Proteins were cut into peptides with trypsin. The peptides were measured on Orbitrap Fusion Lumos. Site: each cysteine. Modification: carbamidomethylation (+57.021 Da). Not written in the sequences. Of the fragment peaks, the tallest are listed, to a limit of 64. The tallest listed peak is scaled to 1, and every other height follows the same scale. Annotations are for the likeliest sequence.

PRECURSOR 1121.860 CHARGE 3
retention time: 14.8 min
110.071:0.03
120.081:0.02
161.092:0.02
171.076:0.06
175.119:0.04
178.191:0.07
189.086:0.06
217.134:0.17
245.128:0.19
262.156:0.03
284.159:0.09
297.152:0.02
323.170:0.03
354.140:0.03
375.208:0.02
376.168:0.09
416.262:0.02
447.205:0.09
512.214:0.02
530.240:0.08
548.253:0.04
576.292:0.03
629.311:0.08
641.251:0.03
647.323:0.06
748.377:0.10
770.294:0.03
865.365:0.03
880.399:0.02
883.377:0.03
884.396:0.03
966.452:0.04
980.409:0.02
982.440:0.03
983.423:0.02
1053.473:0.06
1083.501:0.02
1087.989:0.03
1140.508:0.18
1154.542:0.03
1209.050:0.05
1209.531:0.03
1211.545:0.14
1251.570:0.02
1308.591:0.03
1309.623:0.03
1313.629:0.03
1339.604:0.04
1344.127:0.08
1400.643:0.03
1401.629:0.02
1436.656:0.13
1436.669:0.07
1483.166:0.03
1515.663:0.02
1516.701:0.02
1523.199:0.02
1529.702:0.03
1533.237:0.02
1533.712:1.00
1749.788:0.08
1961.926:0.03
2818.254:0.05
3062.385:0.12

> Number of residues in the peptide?
Peptide length = 32 residues.

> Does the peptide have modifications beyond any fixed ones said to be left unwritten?
Modifications to report: none.

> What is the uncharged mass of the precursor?
3362.558 Da, calculated as (m/z − 1.00728) × 3.

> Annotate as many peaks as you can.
{"y15": 1533.712, "internal PF": 245.128, "y11": 1140.508, "internal PF-CO": 217.134, "y12": 1211.545, "y14": 1436.656, "y29": 3062.385, "b7": 748.377, "b3-H2O": 284.159, "internal PFM": 376.168, "internal PFMA": 447.205, "y17": 1749.788, "y26++": 1344.127, "b2-H2O": 171.076, "y10": 1053.473, "y6": 647.323, "b2": 189.086, "y27": 2818.254, "internal PFMAT": 548.253, "y9": 966.452, "y1": 175.119, "y13": 1339.604, "b25++": 1308.591, "internal EHS": 354.140, "y5": 576.292, "y28++": 1483.166, "y27-H2O++": 1400.643, "internal PPQ": 323.170, "imm. H": 110.071, "y15-NH3": 1516.701, "y29-NH3++": 1523.199, "a2": 161.092, "y4": 416.262, "internal PQA": 297.152, "imm. F": 120.081}

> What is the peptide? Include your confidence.
1) STLPFMATVLESAEHSEPPQASSSMTACGLAR | 99%

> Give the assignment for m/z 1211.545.
m/z: 1211.545 | Ion: y12 | Description: the last 12 residues (ASSSMTACGLAR), charge 1+